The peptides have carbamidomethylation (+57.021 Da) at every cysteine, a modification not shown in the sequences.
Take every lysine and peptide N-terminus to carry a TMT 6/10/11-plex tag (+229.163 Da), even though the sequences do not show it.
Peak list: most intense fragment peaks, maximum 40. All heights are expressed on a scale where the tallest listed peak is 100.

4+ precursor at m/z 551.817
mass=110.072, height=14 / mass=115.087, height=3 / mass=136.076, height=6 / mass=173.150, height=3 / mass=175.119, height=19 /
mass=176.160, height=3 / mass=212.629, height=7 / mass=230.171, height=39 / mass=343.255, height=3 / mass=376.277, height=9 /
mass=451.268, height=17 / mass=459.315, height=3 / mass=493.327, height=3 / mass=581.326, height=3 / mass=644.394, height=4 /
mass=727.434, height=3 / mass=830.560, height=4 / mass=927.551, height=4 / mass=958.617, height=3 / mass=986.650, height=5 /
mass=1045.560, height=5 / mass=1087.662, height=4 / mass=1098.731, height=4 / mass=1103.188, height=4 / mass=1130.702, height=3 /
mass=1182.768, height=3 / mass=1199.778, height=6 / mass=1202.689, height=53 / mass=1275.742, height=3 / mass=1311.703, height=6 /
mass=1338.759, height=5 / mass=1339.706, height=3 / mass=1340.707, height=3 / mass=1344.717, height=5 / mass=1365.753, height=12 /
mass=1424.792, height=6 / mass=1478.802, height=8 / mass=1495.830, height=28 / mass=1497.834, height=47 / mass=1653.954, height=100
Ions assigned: 376.277 = y1, 451.268 = y6^2, 581.326 = b3, 110.072 = imm. H, 230.171 = tag ion
Peptide call: DVHMPKHPELADK
Confidence in the match: 90%
Modifications: only the fixed ones
Bonds covered: 3 of 12
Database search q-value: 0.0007

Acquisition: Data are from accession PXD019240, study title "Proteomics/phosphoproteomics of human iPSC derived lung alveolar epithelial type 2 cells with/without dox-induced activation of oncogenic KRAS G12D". This sample is of Homo sapiens origin. The sample: strain: iPSC line with NKX2-1 GFP and SFTPC tdTomato reporters; material: iPSC-derived alveolar epithelial type 2 cells; genotype: doxycycline-inducible KRAS G12D in AAVS1; extract: whole proteome; tmt mix: doxycycline vs vehicle. Enzymatic digestion was performed using trypsin. Measured on Q Exactive HF-X. Multiply charged fragments may be listed at their singly charged m/z, since the data were charge-deconvoluted.